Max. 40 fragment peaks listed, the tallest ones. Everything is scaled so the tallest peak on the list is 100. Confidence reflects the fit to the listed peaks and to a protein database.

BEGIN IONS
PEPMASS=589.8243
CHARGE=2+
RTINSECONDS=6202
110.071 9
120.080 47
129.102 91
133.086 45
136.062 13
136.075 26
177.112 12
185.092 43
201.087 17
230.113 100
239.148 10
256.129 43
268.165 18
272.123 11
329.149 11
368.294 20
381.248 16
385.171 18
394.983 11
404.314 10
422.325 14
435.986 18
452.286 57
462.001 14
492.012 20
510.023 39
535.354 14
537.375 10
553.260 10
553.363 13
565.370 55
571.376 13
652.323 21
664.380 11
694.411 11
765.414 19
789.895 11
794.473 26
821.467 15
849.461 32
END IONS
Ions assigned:
230.113  y2 +PN
794.473  y8
185.092  b2 +[+42.0106]-AA
256.129  b3 +A
385.171  b4 +E
553.260  b6 +PA
652.323  b7 +V
765.414  b8 +L
268.165  int(PAV)
272.123  int(AAE)
381.248  int(PAVL)
452.286  int(PAVLA)
565.370  int(PAVLAL)
Assignment: [+42.0106]-AAAEPAVLALPN
ID confidence: near certain
PTMs: acetylation on the N-terminus
Formula: C53H87N13O17
Share of listed intensity explained: 44%
Protein's organism: Homo sapiens
Observed mass: 1177.634 Da

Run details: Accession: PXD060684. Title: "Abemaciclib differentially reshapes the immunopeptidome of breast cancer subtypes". Material from Homo sapiens was analysed. Sample conditions: strain: CAMA-1; material: cell line; health: breast adenocarcinoma (HR+); treatment: abemaciclib. Take into account that no protease digestion was applied to these peptides. MS used: LTQ FT.